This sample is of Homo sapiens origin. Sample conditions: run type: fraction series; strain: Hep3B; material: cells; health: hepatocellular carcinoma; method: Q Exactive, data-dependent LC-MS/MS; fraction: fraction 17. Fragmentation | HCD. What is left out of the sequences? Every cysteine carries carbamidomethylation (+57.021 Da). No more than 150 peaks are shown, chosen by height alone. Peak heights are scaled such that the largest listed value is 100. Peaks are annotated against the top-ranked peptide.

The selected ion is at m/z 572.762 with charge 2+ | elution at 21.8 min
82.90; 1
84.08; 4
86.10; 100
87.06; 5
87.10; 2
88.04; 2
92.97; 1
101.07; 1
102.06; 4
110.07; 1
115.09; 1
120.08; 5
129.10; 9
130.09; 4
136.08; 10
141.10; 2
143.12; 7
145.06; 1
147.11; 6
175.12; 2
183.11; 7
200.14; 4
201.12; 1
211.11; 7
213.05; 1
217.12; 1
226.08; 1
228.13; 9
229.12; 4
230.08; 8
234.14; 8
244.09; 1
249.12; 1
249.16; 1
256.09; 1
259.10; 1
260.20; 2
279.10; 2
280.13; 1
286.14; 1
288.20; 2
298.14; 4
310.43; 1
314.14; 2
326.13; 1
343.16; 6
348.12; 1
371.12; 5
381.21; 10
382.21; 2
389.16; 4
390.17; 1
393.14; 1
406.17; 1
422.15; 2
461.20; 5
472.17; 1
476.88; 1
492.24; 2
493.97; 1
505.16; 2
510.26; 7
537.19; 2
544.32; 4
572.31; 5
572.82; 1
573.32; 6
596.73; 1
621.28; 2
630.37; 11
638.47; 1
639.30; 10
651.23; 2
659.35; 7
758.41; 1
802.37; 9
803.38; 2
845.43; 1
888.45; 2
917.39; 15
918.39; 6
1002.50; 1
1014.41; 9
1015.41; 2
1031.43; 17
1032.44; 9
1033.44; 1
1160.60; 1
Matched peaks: y1 (147.11) | y2 (234.14) | y3 (381.21) | y4 (510.26) | y5 (639.30) | y6 (802.37) | y7 (917.39) | y8 (1031.43) | b2 (228.13) | b3 (343.16) | y1-H2O (129.10) | y1-NH3 (130.09) | y2-NH3 (217.12) | y4-H2O (492.24) | y5-H2O (621.28) | y8-NH3 (1014.41) | b2-NH3 (211.11) | b3-NH3 (326.13) | a2 (200.14) | int ND (230.08) | int EE (259.10) | int DY (279.10) | int NDY (393.14) | int YEE (422.15) | int DYEE (537.19) | Imm-K-NH3 (84.08) | Imm-L/I (86.10) | Imm-N (87.06) | Imm-D (88.04) | Imm-E (102.06) | Imm-F (120.08) | Imm-Y (136.08) | Imm-L/I iso1 (87.10) | y3 iso1 (382.21) | y6 iso1 (803.38) | y7 iso1 (918.39) | y8-NH3 iso1 (1015.41) | y8 iso1 (1032.44) | y8 iso2 (1033.44)
Hits:
1. INDYEEFSK, probability 99%
PTMs: none
Formula: C51H73N11O19
Calculated mass: 1143.5084 Da
Share of listed intensity explained: 73%
Source protein: Caspase-8 (CASP8, Q14790)
Residues: 175-183
Residues the ladder does not order: none